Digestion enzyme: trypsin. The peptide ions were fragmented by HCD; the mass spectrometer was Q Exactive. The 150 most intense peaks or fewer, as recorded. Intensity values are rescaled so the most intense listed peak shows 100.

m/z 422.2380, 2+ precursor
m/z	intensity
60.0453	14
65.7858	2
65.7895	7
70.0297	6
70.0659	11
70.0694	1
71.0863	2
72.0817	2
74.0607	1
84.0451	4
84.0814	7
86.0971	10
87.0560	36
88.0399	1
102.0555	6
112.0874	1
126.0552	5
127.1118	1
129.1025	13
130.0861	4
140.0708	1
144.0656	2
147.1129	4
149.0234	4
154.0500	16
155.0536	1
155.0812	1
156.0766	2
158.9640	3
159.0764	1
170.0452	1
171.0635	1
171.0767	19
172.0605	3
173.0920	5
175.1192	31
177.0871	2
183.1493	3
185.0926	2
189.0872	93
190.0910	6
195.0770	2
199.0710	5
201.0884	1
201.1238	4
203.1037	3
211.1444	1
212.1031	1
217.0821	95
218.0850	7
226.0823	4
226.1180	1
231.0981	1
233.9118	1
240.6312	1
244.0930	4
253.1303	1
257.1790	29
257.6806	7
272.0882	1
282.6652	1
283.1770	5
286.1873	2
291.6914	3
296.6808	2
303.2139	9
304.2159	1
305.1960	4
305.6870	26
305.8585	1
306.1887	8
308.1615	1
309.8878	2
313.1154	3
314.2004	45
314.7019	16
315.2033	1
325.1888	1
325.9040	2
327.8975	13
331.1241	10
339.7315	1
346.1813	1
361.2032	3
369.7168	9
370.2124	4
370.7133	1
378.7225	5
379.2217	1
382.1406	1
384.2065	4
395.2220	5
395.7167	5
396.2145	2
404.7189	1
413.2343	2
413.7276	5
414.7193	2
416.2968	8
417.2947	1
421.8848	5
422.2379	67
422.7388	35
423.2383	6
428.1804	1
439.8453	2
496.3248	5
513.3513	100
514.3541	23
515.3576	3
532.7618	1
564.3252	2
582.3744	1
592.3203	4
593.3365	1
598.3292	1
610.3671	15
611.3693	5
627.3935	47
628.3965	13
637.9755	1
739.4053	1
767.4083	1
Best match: unknown